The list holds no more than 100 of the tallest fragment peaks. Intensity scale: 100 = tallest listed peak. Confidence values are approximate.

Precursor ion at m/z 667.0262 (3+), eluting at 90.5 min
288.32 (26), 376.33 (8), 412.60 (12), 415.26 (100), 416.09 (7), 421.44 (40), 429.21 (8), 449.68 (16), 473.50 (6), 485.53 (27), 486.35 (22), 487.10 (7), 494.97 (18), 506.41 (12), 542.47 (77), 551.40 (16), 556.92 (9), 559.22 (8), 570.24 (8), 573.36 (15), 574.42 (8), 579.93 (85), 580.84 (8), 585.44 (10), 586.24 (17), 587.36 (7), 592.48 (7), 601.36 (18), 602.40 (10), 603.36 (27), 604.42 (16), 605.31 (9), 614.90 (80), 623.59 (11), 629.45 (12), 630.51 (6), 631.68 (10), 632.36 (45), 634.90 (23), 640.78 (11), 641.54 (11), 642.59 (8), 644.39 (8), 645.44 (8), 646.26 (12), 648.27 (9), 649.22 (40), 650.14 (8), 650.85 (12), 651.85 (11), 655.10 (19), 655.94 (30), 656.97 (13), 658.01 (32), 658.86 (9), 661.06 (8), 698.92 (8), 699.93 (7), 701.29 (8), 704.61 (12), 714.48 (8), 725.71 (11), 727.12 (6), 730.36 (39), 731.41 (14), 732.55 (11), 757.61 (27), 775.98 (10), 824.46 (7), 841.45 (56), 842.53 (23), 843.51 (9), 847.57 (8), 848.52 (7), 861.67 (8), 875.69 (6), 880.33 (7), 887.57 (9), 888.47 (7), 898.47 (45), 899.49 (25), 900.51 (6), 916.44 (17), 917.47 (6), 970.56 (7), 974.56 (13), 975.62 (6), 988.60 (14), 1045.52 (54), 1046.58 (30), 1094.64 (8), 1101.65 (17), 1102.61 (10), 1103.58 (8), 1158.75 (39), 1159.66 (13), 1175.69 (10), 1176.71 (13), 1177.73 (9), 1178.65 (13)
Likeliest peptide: (tmt)-ENVSDLTLGPGNSPITR (prob. 99%)
Modified residues: a TMT 6/10/11-plex tag on the N-terminus
Molecular formula: C82[13C]4H144N23[15N]O30
Monoisotopic mass: 1998.0585 Da
Precursor error: -0.9 ppm
Marked peaks: 573.36 y5, 841.45 y8, 421.44 y8^2, 898.47 y9, 449.68 y9^2, 506.41 y10^2, 556.92 y11^2, 887.57 b6, 988.60 b7, 1101.65 b8, 551.40 b8^2, 1158.75 b9, 579.93 b9^2, 757.61 b13^2, 824.46 y8-NH3, 1094.64 y11-H2O, 970.56 b7-H2O, 542.47 b8-H2O^2, 842.53 y8+i, 888.47 b6+i, 899.49 y9+i, 1102.61 b8+i, 1159.66 b9+i

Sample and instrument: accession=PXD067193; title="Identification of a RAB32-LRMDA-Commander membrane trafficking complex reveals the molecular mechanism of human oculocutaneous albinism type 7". The biological material was derived from Homo sapiens. Sample details: material: GFP-trap pulldown from cultured cells; treatment: GFP-trap pull-down; method: TMT 10plex, high-pH fractionated, SPS-MS3, Proteome Discoverer result file. Protein digestion was performed with trypsin. Fragmentation mode: CID. Low-resolution MS/MS; allow 0.5 m/z on fragment masses.